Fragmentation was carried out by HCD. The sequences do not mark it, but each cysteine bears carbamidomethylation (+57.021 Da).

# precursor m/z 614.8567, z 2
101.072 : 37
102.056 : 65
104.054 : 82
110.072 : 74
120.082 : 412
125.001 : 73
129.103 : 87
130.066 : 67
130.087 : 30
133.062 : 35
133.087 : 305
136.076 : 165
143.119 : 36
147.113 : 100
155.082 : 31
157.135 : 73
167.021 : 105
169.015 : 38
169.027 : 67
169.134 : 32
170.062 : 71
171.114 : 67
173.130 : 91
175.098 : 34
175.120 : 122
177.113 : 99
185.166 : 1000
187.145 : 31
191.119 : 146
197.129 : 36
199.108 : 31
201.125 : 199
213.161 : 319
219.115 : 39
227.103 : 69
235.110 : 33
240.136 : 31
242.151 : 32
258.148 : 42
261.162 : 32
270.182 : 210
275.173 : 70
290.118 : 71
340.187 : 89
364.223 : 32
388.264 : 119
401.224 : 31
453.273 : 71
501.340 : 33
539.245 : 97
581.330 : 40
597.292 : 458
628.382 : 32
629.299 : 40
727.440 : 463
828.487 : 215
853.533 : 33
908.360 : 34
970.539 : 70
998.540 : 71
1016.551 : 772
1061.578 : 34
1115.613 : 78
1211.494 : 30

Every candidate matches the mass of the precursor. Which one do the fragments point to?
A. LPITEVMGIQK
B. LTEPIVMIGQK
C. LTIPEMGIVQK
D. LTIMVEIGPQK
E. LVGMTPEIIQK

LVGMTPEIIQK (E).

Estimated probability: 0.99
Assigned peaks:
101.072	imm Q
102.056	imm E
104.054	imm M
129.103	y1-H2O
130.087	y1-NH3
147.113	y1
171.114	internal-TP-CO
185.166	a2
199.108	internal-TP
213.161	b2
227.103	internal-PE
242.151	internal-IQ
258.148	y2-NH3
270.182	b3
275.173	y2
290.118	internal-GMT
340.187	internal-PEI
364.223	y6²⁺
401.224	b4
453.273	internal-PEII
501.340	y4
581.330	internal-PEIIQ
727.440	y6
828.487	y7
998.540	y9-H2O
1016.551	y9
1115.613	y10